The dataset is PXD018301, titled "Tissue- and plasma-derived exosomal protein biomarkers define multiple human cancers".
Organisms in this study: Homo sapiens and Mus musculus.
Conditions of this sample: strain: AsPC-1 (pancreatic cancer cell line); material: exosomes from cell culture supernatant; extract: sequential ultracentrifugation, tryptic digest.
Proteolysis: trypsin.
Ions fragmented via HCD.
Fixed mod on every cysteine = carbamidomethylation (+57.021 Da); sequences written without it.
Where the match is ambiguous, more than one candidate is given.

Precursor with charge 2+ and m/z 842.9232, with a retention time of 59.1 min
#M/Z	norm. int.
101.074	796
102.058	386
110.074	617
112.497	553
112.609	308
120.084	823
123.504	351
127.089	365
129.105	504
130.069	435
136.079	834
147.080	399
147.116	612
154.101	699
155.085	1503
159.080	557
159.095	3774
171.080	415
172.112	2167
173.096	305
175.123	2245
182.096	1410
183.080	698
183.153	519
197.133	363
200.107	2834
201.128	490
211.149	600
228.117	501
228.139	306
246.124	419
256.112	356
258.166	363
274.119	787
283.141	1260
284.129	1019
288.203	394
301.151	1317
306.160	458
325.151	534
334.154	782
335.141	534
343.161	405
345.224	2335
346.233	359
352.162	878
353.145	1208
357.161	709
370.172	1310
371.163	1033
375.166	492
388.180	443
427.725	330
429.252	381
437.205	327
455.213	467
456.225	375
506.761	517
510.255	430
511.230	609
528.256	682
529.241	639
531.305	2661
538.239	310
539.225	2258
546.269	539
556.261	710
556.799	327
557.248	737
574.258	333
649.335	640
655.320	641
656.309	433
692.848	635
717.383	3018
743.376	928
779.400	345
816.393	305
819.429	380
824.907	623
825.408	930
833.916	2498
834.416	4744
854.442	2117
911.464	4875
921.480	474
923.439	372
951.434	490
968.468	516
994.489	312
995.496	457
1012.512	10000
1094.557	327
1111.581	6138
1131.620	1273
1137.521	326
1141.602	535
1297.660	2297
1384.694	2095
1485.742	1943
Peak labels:
246.12 → int. SW-CO
274.12 → int. SW
283.14 → b(3)-H2O
288.20 → y(2)
301.15 → b(3)
345.22 → y(3)
370.17 → b(4)-H2O
375.17 → int. TSW
388.18 → b(4)
506.76 → y(8)++
531.31 → y(4)
546.27 → a(5)
574.26 → b(5)
649.34 → y(10)++
655.32 → b(6)-H2O
656.31 → b(6)-NH3
692.85 → y(11)++
717.38 → y(5)
743.38 → y(12)++
833.92 → parent-H2O++
834.42 → parent-NH3++
854.44 → y(6)
911.46 → y(7)
951.43 → b(9)-NH3
968.47 → b(9)
1012.51 → y(8)
1094.56 → y(9)-NH3
1111.58 → y(9)
1137.52 → b(10)-NH3
1297.66 → y(10)
1384.69 → y(11)
1485.74 → y(12)
Possible peptides: {"QATSWVTGHWWGLR": 0.99}
Modifications: none
Chemical formula: C79H109N23O19
Calculated mass: 1683.8270 Da
Precursor mass error: +2.9 ppm
Matched intensity: 54%
Cleavages seen: 11 of 13
Precursor neutral mass: 1683.832 Da